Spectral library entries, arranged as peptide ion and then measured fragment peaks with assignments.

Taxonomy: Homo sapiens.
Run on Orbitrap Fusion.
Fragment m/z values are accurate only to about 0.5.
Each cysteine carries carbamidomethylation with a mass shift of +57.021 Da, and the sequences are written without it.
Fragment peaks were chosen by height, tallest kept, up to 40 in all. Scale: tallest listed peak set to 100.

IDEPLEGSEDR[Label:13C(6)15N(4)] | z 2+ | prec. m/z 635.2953
136.1 (10)
155.1 (11)
157.1 (39)
183.1 (38)
185.1 (42) "y1"
201.1 (24) "a2"
211.1 (15) "b2-18"
229.1 (48) "b2"
230.1 (10)
245.0 (15)
282.1 (11) "y2-18"
300.1 (14) "y2"
340.2 (12) "b3-18"
341.2 (13)
456.6 (32) "y8^2+"
457.3 (11)
494.4 (17)
536.3 (15)
542.6 (34)
543.3 (20)
573.2 (63) "y5"
574.1 (13) "y5 M+1"
684.3 (13) "y6-18"
702.3 (54) "y6"
703.2 (21) "y6 M+1"
815.3 (40) "y7"
816.3 (13) "y7 M+1"
839.4 (10)
912.4 (100) "y8"
913.4 (43) "y8 M+1"
986.5 (13)
987.4 (37)
988.5 (17)
1041.4 (19) "y9"
1042.5 (10) "y9 M+1"
1083.5 (14)
1084.5 (58)
1085.4 (32)
1156.5 (27) "y10"
1157.4 (18) "y10 M+1"
How sure: 99%

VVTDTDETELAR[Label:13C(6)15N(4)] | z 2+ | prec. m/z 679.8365
137.1 (10)
171.1 (81) "a2"
172.1 (8)
185.1 (18) "y1"
189.1 (6)
199.1 (31) "b2"
201.1 (7)
217.1 (14)
227.1 (6)
244.1 (17)
256.2 (8) "y2"
298.1 (7)
300.2 (7) "b3"
315.1 (16)
369.2 (11) "y3"
427.2 (6)
498.3 (8) "y4"
599.3 (15) "y5"
620.4 (6)
661.3 (9)
662.3 (17)
663.4 (7)
700.3 (10)
728.3 (22) "y6"
729.4 (7) "y6 M+1"
813.4 (7)
843.4 (19) "y7"
844.4 (10) "y7 M+1"
884.6 (7)
943.5 (10)
944.4 (45) "y8"
945.4 (24) "y8 M+1"
1044.5 (8)
1059.4 (29) "y9"
1060.4 (13) "y9 M+1"
1116.5 (10)
1142.4 (9) "y10-18"
1160.5 (100) "y10"
1161.5 (61) "y10 M+1"
1259.5 (6) "y11"
How sure: 99%

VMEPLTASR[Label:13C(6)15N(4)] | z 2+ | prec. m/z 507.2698
100.1 (11)
101.1 (13)
110.1 (20)
115.1 (10)
120.1 (21)
129.1 (15)
136.1 (13)
137.1 (37)
143.1 (14)
145.1 (14)
155.1 (68)
157.1 (13)
159.1 (12)
173.1 (16)
183.1 (11)
185.1 (17) "y1"
203.1 (64) "a2"
231.1 (29) "b2"
261.1 (11)
266.1 (14)
284.1 (13)
294.2 (13)
327.7 (16) "y6^2+"
343.2 (14) "y3"
397.3 (12)
423.1 (16)
444.3 (38) "y4"
557.3 (17) "y5"
636.4 (11)
653.3 (11) "b6-18"
654.3 (100) "y6"
655.4 (29) "y6 M+1"
712.4 (12)
757.3 (13)
765.4 (13) "y7-18"
783.4 (37) "y7"
784.4 (13) "y7 M+1"
913.4 (15)
914.4 (17) "y8"
915.4 (11) "y8 M+1"
How sure: 99%

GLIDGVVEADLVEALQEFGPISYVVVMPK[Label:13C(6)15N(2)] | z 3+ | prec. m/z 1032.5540
183.3 (25)
229.2 (16)
242.3 (18)
252.3 (66) "y2"
258.2 (22)
371.3 (17) "a4"
383.3 (56) "y3"
399.3 (16) "b4"
442.3 (32)
482.4 (28) "y4"
510.3 (15)
527.4 (20) "a6"
528.4 (26)
541.4 (17)
555.4 (33) "b6"
571.2 (36) "y10^2+"
581.4 (29) "y5"
599.4 (15) "y11^2+"
654.4 (20) "b7"
655.5 (15)
659.5 (17)
680.5 (16) "y6"
758.5 (17)
783.5 (18) "b8"
843.6 (17) "y7"
930.6 (37) "y8"
931.5 (19) "y8 M+1"
969.5 (25) "b10"
1082.6 (26) "b11"
1083.6 (18)
1140.7 (67) "y10"
1141.6 (43) "y10 M+1"
1181.6 (16) "b12"
1197.7 (100) "y11"
1198.6 (65) "y11 M+1"
1199.6 (22)
1344.7 (56) "y12"
1345.7 (39) "y12 M+1"
1473.7 (30) "y13"
1474.7 (22) "y13 M+1"
How sure: 99%

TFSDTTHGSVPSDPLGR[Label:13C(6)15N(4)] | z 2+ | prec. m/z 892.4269
147.1 (17)
185.1 (23) "y1"
221.1 (11) "a2"
317.1 (11)
333.1 (12)
417.2 (11)
428.3 (13)
451.2 (11) "b4"
452.3 (100) "y4"
453.3 (13) "y4 M+1"
512.2 (14)
519.2 (19)
743.4 (13)
744.4 (14)
751.4 (38) "y7"
752.4 (11) "y7 M+1"
762.3 (11) "a7"
791.6 (14)
808.4 (15)
809.4 (14)
874.5 (14)
879.4 (15)
880.4 (13)
883.5 (19) "precursor-18^2+"
934.4 (18) "b9"
937.5 (14) "y9"
992.4 (15)
993.4 (16)
994.4 (45) "y10"
995.4 (21) "y10 M+1"
1007.4 (16)
1015.4 (11) "b10-18"
1033.4 (13) "b10"
1129.4 (24)
1130.5 (22)
1131.5 (25) "y11"
1267.6 (11)
1332.5 (13) "b13"
1333.5 (14) "y13"
1353.5 (11)
How sure: 99%

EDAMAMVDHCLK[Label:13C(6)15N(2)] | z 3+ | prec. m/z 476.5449
127.2 (75)
130.1 (20)
136.1 (38)
137.1 (40) "y1-18"
143.1 (23)
155.1 (40) "y1"
173.1 (19)
175.1 (100)
181.0 (33)
185.1 (26)
199.1 (27)
203.1 (86)
217.1 (36) "a2"
227.1 (20) "b2-18"
251.1 (96)
252.1 (42)
279.1 (21)
288.2 (26) "a3"
298.1 (30) "b3-18"
335.2 (19)
390.3 (30) "y6^2+"
413.1 (24)
415.2 (30)
428.2 (41) "y3"
430.2 (32)
455.9 (37) "y7^2+"
491.3 (26) "y8^2+"
551.3 (47)
559.3 (39)
560.3 (27)
564.3 (19)
565.3 (48) "y4"
603.3 (43)
672.4 (42)
673.4 (36)
680.3 (58) "y5"
711.3 (20)
779.4 (56) "y6"
910.4 (24) "y7"
981.4 (24) "y8"
How sure: 99%